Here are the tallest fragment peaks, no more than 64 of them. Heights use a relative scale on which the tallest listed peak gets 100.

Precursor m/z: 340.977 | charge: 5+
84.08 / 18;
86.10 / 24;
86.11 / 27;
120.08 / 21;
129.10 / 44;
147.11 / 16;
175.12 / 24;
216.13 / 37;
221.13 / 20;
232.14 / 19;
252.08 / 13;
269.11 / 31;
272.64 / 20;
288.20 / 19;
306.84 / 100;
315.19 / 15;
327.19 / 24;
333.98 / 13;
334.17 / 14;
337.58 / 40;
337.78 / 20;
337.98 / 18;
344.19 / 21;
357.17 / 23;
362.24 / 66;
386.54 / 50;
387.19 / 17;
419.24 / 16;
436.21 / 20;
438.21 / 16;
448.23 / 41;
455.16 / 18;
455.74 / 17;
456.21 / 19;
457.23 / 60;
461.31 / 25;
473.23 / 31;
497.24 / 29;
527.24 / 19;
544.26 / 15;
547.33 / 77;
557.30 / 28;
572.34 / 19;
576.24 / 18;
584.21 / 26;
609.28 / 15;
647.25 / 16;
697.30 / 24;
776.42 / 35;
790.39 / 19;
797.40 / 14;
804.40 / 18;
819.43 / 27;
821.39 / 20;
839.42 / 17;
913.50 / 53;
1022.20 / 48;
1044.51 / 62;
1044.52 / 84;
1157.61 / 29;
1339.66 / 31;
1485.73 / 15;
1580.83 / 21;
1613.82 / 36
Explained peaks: 362.24 (y3); 461.31 (y4); 776.42 (y7); 1044.52 (y9); 1157.61 (y10); 386.54 (y10^3); 1485.73 (y13); 1613.82 (y14); 216.13 (b2); 344.19 (b3); 473.23 (b4); 272.64 (b5^2); 129.10 (y1-H2O); 572.34 (y5-H2O); 448.23 (y8-H2O^2); 1339.66 (y12-H2O); 456.21 (b4-NH3); 527.24 (b5-NH3); 337.58 (p-NH3^5); 86.10 (Imm-L/I)
Candidates:
  SKQEALMHADEVSKK (prob. 0.99)
Modifications: none; Formula: C71H121N21O25S; Calculated monoisotopic mass: 1699.8563 Da; Share of listed intensity explained: 37%; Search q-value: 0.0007; Precursor neutral mass: 1699.849 Da; Stretches of unproven order: M7-H8, A9-E11, S13-K15

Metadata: Sample details: organism: Helicobacter pylori. Peptides were generated by digestion with trypsin.